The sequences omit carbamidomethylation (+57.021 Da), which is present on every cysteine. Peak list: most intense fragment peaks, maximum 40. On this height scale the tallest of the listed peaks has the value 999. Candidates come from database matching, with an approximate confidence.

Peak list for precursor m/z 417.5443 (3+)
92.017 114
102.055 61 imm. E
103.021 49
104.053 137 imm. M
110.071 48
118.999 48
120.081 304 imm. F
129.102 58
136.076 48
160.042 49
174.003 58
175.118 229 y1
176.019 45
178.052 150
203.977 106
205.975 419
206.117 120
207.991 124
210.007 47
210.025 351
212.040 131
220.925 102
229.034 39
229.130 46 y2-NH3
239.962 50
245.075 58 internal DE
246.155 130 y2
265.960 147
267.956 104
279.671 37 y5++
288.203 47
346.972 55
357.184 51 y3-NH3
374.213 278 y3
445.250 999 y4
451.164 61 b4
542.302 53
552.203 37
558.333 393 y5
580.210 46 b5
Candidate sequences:
* MGFDELLAQAR (very strong)
Modifications: none
Calculated mass: 1249.6125 Da
Precursor error: -1.1 ppm
Cleavages seen: 7 of 10
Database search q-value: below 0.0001
Order not fixed by the main ion series: M1-D4

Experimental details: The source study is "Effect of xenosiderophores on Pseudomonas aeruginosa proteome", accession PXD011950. The material is from Pseudomonas aeruginosa PAO1. Sample details: strain: PAO1; material: cell lysate; medium: iron-starvation medium. enzyme=trypsin. MS used: Q Exactive.